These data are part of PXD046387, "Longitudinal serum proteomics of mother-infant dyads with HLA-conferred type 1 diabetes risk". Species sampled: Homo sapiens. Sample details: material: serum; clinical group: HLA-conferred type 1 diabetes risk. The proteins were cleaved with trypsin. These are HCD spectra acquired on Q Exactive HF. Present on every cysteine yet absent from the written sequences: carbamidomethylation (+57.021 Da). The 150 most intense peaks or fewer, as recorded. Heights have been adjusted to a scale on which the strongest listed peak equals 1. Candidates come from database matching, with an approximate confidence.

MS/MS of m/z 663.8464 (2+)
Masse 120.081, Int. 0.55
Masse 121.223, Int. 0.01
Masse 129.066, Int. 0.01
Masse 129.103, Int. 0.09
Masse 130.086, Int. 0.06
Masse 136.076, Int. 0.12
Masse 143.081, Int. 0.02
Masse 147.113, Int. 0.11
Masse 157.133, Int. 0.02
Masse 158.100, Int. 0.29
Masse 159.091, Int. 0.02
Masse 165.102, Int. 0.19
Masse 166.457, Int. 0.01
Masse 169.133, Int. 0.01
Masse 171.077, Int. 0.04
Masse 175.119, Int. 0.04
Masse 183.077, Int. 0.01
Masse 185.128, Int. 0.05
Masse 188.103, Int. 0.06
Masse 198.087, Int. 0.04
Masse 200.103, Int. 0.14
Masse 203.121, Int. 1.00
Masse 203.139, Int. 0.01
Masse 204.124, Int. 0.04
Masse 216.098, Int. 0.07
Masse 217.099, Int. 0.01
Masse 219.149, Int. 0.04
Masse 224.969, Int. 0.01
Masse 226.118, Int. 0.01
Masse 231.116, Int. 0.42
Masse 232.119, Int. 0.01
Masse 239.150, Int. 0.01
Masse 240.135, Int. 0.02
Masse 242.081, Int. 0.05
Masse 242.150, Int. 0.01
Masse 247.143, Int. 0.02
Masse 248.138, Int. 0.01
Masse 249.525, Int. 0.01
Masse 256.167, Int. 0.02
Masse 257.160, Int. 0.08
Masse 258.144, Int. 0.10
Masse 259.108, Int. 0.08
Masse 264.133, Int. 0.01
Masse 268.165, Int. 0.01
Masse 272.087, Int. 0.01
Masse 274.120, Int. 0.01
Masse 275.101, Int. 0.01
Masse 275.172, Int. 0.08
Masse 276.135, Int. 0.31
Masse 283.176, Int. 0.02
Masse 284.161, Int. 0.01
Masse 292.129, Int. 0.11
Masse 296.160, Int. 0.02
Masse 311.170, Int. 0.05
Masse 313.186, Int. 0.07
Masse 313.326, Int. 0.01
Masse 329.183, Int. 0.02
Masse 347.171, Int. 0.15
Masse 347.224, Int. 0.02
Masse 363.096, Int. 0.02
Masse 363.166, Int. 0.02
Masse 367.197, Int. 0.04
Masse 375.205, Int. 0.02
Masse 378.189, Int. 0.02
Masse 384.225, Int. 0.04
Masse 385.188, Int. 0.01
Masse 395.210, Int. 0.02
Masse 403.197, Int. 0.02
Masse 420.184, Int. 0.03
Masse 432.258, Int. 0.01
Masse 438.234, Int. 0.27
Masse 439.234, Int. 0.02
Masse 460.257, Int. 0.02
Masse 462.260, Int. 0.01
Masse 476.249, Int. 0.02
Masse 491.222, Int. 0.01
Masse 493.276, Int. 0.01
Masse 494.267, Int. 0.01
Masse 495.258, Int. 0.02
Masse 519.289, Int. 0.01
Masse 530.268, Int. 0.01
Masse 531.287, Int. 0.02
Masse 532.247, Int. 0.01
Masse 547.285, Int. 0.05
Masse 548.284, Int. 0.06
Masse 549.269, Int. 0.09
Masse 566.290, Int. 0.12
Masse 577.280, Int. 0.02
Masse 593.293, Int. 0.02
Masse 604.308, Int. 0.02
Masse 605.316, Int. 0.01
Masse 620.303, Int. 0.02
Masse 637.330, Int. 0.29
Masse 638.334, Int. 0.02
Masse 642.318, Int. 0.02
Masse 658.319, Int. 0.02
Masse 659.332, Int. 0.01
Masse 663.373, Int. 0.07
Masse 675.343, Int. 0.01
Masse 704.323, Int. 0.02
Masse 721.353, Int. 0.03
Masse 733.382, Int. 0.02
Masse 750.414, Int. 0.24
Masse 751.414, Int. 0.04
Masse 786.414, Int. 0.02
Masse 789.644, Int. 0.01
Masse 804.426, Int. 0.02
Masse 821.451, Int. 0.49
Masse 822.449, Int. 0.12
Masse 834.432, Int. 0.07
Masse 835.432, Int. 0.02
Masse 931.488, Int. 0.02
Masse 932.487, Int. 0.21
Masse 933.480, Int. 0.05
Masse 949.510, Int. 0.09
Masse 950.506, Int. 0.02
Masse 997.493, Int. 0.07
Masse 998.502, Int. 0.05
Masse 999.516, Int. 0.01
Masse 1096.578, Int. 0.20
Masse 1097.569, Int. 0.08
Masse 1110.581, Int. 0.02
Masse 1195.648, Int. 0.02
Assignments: 120.081: immonium F, 129.103: y1-H2O, 130.086: y1-NH3, 136.076: immonium Y, 147.113: y1, 157.133: int. AL-CO, 185.128: int. AL, 200.103: int. QA, 203.121: a2, 204.124: a2 iso1, 219.149: int. VF-CO, 231.116: b2, 232.119: b2 iso1, 247.143: int. VF, 248.138: int. FQ-CO, 256.167: int. ALA, 257.160: y2-H2O, 258.144: y2-NH3, 264.133: int. QY-CO, 275.172: y2, 276.135: int. FQ, 292.129: int. QY, 313.186: int. QAL, 347.171: int. FQA, 363.166: int. AQY, 367.197: y6-NH3++, 375.205: int. VFQ, 378.189: b3, 384.225: int. QALA, 438.234: y3, 439.234: y3 iso1, 460.257: int. FQAL, 476.249: int. LAQY, 491.222: int. AQYQ, 548.284: y4-H2O, 549.269: y4-NH3, 566.290: y4, 577.280: b5, 620.303: y5-NH3, 637.330: y5, 638.334: y5 iso1, 733.382: y6-NH3, 750.414: y6, 751.414: y6 iso1, 804.426: y7-NH3, 821.451: y7, 822.449: y7 iso1, 932.487: y8-NH3, 949.510: y8, 950.506: y8 iso1, 1096.578: y9, 1195.648: y10
Putative IDs: {"MVFQALAQYQK": "99%"}
Mods: none | Calculated monoisotopic mass: 1325.6802 Da | Explained intensity: 74% | Bonds covered: 10 of 10 | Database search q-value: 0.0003 | Observed mass: 1325.678 Da | Termini: one end was not made by the enzyme